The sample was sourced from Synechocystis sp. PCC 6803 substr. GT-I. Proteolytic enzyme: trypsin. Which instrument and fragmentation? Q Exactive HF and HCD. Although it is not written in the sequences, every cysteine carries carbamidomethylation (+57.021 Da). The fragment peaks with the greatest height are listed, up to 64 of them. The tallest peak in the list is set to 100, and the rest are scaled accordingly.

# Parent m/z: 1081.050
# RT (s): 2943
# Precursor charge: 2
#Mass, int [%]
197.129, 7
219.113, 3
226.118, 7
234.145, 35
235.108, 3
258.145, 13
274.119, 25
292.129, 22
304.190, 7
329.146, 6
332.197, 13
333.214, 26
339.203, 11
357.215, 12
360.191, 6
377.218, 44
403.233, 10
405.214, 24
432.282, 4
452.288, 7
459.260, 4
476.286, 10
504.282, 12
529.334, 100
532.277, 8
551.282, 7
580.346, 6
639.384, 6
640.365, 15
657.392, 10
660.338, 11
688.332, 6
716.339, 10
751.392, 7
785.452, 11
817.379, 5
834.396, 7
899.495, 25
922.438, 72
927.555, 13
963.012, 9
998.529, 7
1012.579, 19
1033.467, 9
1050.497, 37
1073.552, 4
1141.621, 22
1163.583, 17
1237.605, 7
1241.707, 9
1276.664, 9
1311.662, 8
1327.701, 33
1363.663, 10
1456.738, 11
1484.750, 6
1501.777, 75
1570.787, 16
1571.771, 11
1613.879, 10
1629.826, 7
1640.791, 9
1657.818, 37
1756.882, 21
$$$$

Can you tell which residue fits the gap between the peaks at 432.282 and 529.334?
A gap of 97.052 fits proline (P), residue mass 97.053.

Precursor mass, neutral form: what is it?
The m/z less the proton mass (1.00728), all multiplied by 2, is 2160.085 Da.

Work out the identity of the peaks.
234.15 = y2, 333.21 = y3, 432.28 = y4, 529.33 = y5, 657.39 = y6, 785.45 = y7, 899.50 = y8, 1012.58 = y9, 1141.62 = y10, 1327.70 = y11, 1456.74 = y12, 1570.79 = y13, 1657.82 = y14, 1756.88 = y15, 235.11 = b2, 292.13 = b3, 405.21 = b4, 504.28 = b5, 834.40 = b8, 639.38 = y6-H2O, 640.37 = y6-NH3, 1640.79 = y14-NH3, 274.12 = b3-H2O, 688.33 = b7-NH3, 817.38 = b8-NH3, 377.22 = a4, 476.29 = a5, 197.13 = internal-PV, 226.12 = internal-QP, 258.15 = internal-SGI, 357.22 = internal-SGIV

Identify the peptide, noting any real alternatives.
{"FSGIVSNEWELNQQPVVSK": 0.99}

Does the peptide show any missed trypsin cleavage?
Count: 0.

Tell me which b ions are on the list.
b2, b3, b4, b5 and b8.

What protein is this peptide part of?
Slr0552 protein (slr0552, Q55514), residues 42 to 60.